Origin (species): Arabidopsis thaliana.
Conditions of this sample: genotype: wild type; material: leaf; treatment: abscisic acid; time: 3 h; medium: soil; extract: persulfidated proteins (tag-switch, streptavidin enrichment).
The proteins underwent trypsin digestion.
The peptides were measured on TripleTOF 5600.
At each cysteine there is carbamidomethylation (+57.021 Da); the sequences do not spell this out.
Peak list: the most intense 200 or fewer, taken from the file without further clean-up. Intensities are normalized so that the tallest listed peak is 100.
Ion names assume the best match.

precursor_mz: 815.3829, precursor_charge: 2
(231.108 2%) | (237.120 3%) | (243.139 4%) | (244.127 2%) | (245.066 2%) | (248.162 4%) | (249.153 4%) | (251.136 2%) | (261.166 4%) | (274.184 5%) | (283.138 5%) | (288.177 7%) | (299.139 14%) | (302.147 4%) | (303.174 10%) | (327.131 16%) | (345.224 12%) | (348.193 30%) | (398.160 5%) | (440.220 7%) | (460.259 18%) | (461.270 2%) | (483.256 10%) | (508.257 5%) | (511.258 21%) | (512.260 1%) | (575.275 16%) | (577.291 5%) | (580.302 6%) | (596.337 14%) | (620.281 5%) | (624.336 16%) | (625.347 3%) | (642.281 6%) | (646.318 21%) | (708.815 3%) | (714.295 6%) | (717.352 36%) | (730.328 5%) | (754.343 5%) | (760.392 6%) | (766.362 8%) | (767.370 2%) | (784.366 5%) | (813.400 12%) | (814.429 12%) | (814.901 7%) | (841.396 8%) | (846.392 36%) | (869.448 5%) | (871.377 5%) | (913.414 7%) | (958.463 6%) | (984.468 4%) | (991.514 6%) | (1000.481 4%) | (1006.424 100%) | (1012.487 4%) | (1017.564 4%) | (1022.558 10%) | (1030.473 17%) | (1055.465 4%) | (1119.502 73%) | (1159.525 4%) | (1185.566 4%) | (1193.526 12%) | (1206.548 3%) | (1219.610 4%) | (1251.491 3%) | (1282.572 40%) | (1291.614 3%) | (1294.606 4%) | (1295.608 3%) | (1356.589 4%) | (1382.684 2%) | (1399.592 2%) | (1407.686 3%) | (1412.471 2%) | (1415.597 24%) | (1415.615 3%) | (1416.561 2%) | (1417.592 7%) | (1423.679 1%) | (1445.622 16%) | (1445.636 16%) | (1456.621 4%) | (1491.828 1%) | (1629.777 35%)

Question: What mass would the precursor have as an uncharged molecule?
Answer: 1628.751 Da, where the mass equals 2 times (m/z − 1.00728).

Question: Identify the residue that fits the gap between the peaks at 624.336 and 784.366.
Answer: Measured gap 160.030 versus residue mass 160.031: a match to cysteine (C) with carbamidomethylation.

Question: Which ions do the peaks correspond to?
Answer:
1006.424	y9
1119.502	y10
1282.572	y11
846.392	y8
717.352	y7
348.193	b3
511.258	b4
646.318	y6
460.259	y4
1445.636	y12
575.275	y5
624.336	b5
345.224	y3
766.362	b6-H2O
440.220	int LYY
913.414	b7
274.184	y2
784.366	b6
984.468	b8
1356.589	b12
767.370	b6-H2O M+1
512.260	b4 M+1

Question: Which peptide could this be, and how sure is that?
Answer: ALYYLCEAADDAVR
Estimated confidence: very high

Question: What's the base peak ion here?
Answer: Ion: y9. m/z: 1006.424. Corresponds to the last 9 residues (CEAADDAVR), charge 1+.